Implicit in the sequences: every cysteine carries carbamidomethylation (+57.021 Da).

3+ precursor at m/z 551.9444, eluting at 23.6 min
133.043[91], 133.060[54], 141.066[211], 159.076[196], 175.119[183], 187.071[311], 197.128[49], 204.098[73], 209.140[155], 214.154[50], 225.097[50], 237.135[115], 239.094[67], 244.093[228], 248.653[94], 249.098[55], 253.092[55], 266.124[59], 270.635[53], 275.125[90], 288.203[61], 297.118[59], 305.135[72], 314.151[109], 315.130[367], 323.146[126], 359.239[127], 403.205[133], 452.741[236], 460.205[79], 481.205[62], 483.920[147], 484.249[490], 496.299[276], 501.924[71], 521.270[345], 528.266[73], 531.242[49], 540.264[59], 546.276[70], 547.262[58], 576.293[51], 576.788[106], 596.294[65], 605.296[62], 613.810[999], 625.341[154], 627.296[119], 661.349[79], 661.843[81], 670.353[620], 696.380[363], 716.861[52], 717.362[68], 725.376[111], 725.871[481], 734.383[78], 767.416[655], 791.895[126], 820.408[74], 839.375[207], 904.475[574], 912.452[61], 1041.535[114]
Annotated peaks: 159.08 (a2), 175.12 (y1), 187.07 (b2), 244.09 (int(DQ)), 248.65 (y4^2), 266.12 (int(QH)), 275.13 (int(HH)), 288.20 (y2), 297.12 (b3-H2O), 315.13 (b3), 323.15 (int(GQH)), 359.24 (y3), 452.74 (y8^2), 460.21 (int(GQHH)), 496.30 (y4), 521.27 (y9^2), 528.27 (y14^3), 576.29 (y10-H2O^2), 576.79 (y10-NH3^2), 605.30 (y11-NH3^2), 613.81 (y11^2), 625.34 (y5), 661.35 (y12-H2O^2), 661.84 (y12-NH3^2), 670.35 (y12^2), 696.38 (y6), 725.38 (y13-H2O^2), 725.87 (y13-NH3^2), 734.38 (y13^2), 767.42 (y7), 791.90 (y14^2), 904.48 (y8), 1041.54 (y9)
Candidate sequences: {"ADQLGQHHAAEHALR": 0.99}
Chemical formula: C69H108N26O22
Monoisotopic mass: 1652.8131 Da
Precursor error: -1.1 ppm
Share of listed intensity explained: 71%
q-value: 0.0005
Observed mass: 1652.811 Da

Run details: The enzyme used for digestion was trypsin. The instrument in this experiment was Orbitrap Fusion.